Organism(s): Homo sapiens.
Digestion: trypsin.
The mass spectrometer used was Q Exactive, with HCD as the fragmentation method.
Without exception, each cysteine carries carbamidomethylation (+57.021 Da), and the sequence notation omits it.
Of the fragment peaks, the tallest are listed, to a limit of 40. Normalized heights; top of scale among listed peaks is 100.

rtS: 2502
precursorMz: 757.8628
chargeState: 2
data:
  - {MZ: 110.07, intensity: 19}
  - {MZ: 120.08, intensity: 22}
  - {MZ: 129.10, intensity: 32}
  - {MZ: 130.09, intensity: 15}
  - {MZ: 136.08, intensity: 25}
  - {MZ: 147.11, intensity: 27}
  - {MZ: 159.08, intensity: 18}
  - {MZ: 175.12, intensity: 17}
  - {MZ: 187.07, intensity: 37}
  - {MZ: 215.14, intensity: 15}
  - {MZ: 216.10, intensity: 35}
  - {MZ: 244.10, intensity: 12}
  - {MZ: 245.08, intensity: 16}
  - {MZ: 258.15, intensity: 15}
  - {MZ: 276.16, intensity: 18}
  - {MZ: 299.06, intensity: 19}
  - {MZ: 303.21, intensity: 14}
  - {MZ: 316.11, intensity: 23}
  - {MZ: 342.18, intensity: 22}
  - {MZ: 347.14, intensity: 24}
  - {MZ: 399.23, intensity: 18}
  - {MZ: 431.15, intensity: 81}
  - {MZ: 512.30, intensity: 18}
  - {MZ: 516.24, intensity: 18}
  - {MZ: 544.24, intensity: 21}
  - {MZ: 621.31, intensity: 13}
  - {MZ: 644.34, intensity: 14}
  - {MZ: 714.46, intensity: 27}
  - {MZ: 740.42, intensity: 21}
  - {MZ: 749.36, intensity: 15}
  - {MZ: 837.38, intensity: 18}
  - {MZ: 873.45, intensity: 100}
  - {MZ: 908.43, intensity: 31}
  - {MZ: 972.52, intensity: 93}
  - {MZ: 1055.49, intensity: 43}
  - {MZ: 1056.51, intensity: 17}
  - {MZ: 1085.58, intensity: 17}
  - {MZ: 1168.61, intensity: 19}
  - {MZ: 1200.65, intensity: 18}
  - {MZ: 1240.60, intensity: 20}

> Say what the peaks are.
F immonium: 120.08
y1-H2O: 129.10
y1-NH3: 130.09
y1: 147.11
b2: 216.10
b3: 347.14
y6: 621.31
y8: 837.38
y9: 908.43
y10: 1055.49

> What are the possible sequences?
NTMLFASEACVGSK
Conf.: secure
Next best: nothing close

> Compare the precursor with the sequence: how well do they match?
Error in ppm: +13.6 (calculated m/z 757.8525).